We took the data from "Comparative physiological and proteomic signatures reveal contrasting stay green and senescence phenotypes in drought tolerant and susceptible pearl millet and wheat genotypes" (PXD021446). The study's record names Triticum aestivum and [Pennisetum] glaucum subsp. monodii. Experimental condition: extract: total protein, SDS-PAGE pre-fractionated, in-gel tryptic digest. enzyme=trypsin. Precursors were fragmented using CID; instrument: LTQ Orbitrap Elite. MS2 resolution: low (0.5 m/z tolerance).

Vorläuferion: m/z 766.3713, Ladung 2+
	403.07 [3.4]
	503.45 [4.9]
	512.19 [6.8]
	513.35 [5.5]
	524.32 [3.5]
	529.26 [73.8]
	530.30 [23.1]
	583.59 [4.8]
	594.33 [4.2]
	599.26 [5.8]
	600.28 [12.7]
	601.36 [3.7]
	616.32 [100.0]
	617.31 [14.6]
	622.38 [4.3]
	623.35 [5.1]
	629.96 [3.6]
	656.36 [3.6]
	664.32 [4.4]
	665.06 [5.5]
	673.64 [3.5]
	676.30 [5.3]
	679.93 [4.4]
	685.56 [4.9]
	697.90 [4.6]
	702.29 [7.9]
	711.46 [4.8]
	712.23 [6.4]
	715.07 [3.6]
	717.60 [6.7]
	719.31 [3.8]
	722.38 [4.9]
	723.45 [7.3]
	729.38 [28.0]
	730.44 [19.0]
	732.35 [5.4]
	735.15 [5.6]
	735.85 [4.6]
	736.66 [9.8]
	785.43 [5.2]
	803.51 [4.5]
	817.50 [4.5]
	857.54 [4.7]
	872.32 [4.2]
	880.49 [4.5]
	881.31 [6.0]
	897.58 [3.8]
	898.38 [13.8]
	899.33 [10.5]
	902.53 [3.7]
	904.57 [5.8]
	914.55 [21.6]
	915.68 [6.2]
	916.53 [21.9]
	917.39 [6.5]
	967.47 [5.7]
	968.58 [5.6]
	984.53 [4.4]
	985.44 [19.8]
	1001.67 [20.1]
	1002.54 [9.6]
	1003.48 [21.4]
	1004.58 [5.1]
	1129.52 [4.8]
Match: SVDTQSGQLSPQER [high, 99%]
Modifications: none | Elemental formula: C61H102N20O26 | Calculated monoisotopic mass: 1530.7274 Da | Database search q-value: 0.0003 | Precursor neutral mass: 1530.728 Da
Annotation: {"529.26": "y4", "616.32": "y5", "729.38": "y6", "857.54": "y7", "914.55": "y8", "1001.67": "y9", "1129.52": "y10", "803.51": "b8", "916.53": "b9", "1003.48": "b10", "599.26": "y5-NH3", "711.46": "y6-H2O", "984.53": "y9-NH3", "600.28": "b6-H2O", "785.43": "b8-H2O", "898.38": "b9-H2O", "985.44": "b10-H2O", "530.30": "y4 13C", "617.31": "y5 13C", "915.68": "y8 13C", "917.39": "b9 13C", "1002.54": "y9 13C", "1004.58": "b10 13C"}